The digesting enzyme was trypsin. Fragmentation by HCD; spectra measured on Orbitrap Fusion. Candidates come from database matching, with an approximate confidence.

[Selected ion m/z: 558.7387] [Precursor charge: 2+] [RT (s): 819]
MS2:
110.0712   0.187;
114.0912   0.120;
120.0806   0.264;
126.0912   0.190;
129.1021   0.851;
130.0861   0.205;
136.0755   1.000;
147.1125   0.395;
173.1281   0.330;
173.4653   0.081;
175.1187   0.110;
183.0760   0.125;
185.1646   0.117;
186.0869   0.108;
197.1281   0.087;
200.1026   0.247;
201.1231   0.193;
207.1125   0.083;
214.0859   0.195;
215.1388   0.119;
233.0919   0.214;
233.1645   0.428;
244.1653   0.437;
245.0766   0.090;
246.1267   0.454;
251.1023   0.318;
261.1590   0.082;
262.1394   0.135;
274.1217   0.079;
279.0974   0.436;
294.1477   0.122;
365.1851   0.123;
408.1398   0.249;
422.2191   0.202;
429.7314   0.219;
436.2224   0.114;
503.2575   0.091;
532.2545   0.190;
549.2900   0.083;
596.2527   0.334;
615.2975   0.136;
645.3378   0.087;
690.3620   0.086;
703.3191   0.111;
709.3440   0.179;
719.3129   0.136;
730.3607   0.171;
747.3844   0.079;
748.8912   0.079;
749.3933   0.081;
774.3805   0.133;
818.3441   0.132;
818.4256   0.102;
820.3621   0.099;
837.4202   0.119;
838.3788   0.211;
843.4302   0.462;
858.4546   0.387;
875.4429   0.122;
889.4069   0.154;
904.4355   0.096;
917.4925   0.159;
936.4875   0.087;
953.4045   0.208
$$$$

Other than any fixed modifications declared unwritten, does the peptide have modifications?
Yes. Mods: carbamidomethylation on C5 and oxidation on M8.

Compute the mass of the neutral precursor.
A neutral mass of 1115.463 Da follows from (m/z − 1.00728) × 2.

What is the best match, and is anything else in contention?
YDEIC[+57.0215]AAM[+15.9949]K
P(correct): 0.99
Not ruled out: n/a

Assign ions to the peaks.
136.0755: Y immonium, 129.1021: y1-H2O, 279.0974: b2, 147.1125: y1, 596.2527: y5, 251.1023: a2, 408.1398: b3, 838.3788: y7, 953.4045: y8, 130.0861: y1-NH3, 532.2545: y5-CH4SO, 889.4069: y8-CH4SO, 774.3805: y7-CH4SO, 365.1851: y3, 294.1477: y2, 436.2224: y4, 820.3621: y7-H2O, 645.3378: y6-CH4SO

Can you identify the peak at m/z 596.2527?
m/z 596.2527 represents y5, namely the last 5 residues (CAAMK), charge 1+.

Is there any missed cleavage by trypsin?
No missed cleavages.

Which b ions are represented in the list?
b2 and b3.

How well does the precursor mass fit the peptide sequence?
Theoretical m/z 558.7386; mass error +0.1 ppm.